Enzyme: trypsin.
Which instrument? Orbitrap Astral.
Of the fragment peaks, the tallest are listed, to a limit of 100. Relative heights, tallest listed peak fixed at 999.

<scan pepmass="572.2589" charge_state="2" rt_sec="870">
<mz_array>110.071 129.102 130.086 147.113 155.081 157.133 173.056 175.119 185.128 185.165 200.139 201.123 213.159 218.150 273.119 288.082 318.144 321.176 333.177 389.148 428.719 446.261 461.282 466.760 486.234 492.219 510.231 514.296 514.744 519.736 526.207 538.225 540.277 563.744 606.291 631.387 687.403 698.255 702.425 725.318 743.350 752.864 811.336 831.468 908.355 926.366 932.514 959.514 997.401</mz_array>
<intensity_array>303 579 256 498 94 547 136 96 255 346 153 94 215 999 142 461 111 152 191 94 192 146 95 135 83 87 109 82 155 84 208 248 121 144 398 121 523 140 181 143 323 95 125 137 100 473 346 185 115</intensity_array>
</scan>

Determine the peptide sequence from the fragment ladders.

Precursor m/z 572.2589 at 2+ works out to 1142.503 Da neutral mass.

Reading the y ions from the C-terminus, with water plus a proton (19.018) as the start:
y1 147.113: +128.095 = K
y2 218.150: +71.037 = A
y3 333.177: +115.027 = D
y4 446.261: +113.084 = L/I
y5 606.291: +160.030 = C(+57.02)
y6 743.350: +137.059 = H
The last y ion falls 400.16 short of MH+, which corresponds to an unassigned stretch

b ladder from the N-terminus, baseline proton = 1.007:
b2 173.056: +172.049 = tentatively D + G, order unknown
b3 288.082: +115.026 = possibly D
b5 538.225: +250.143 = tentatively H + L/I, order unknown
b6 698.255: +160.030 = C(+57.02)
b7 811.336: +113.081 = L/I
b8 926.366: +115.030 = D
b9 997.401: +71.035 = A
The whole peptide (MH+ - H2O) lies 128.10 above the last b ion, matching K

Between the cleavages of b 288.082 and y 743.350, by the precursor mass: 113.09 = L/I

Reading, N- to C-terminus: (172.049 Da)(115.026 Da)LHC[+57.0215]LDAK (unresolved stretches are given as masses). L = Leu or Ile.

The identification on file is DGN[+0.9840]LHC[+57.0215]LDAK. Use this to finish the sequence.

Gap 172.049 -> DG (172.048)
Gap 115.026 -> N[+0.9840] (115.027)
Its calculated mass is 1142.503 Da, and the precursor gives 1142.503.

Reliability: confident
What each peak is:
110.071  immonium H
129.102  y(1)-H2O
130.086  y(1)-NH3
147.113  y(1)
173.056  b(2)
200.139  y(2)-H2O
201.123  y(2)-NH3
218.150  y(2)
288.082  b(3)
333.177  y(3)
389.148  int C[+57.0215]LD
428.719  y(7) 2+
446.261  y(4)
486.234  y(8) 2+
510.231  a(5)
514.744  y(9) 2+
526.207  int N[+0.9840]LHC[+57.0215]
538.225  b(5)
563.744  parent-NH3 2+
606.291  y(5)
698.255  b(6)
743.350  y(6)
811.336  b(7)
908.355  b(8)-H2O
926.366  b(8)
997.401  b(9)